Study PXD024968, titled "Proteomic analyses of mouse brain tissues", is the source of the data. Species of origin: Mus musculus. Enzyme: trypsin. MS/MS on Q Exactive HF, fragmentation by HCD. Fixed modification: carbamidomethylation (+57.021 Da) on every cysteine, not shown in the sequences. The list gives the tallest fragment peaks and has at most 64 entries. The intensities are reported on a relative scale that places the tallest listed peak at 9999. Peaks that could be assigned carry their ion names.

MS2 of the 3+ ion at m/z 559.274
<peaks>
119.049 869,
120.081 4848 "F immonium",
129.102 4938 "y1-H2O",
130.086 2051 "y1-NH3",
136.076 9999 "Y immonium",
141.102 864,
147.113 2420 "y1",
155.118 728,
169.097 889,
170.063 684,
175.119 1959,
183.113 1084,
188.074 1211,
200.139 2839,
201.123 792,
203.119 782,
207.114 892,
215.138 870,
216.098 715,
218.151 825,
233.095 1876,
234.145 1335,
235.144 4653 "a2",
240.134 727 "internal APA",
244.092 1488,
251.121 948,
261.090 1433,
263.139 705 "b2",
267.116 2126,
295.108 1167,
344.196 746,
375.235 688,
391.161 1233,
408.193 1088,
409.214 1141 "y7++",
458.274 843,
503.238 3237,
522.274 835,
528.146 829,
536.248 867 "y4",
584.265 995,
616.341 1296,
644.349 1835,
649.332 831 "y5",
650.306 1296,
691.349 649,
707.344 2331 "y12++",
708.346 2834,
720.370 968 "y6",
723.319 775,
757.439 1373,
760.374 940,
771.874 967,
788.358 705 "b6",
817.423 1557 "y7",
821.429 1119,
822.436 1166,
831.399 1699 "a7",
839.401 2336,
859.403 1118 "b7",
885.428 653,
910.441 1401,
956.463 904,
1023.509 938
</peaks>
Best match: YVNEFLAPALCTQK + a sodium ion in place of a proton (+21.982 Da) (site open)
Conf.: fairly high, 90%
Taxon: Mus musculus | Neutral mass: 1674.800 Da